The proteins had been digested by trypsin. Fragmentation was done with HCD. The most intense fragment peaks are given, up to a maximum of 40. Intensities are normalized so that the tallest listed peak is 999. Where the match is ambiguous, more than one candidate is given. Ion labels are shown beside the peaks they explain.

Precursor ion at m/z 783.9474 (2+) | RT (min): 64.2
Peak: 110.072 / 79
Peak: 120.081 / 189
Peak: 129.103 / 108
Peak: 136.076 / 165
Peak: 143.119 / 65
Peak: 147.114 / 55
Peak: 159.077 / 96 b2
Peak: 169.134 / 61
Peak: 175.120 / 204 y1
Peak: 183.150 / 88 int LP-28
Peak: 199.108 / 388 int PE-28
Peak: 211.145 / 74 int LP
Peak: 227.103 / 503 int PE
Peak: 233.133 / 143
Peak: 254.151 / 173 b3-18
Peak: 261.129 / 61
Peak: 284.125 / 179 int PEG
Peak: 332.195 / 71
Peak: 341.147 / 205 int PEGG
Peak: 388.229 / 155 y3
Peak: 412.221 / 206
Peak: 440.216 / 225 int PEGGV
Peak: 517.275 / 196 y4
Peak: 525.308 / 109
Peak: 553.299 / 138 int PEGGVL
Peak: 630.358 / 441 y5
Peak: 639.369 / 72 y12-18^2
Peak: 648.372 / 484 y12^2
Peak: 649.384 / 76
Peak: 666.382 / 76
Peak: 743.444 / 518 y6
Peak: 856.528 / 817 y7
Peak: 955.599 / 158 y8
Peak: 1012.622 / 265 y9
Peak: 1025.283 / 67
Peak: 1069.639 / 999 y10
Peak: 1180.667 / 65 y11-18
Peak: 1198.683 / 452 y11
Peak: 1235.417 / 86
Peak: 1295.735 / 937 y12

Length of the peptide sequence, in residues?
Residue count: 15.

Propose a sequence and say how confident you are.
#1 ASLPEGGVLLLENVR | very high

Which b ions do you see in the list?
b2.

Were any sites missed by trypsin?
Zero.

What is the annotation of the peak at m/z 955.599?
The m/z 955.599 peak is y8, meaning the last 8 residues (VLLLENVR), charge 1+.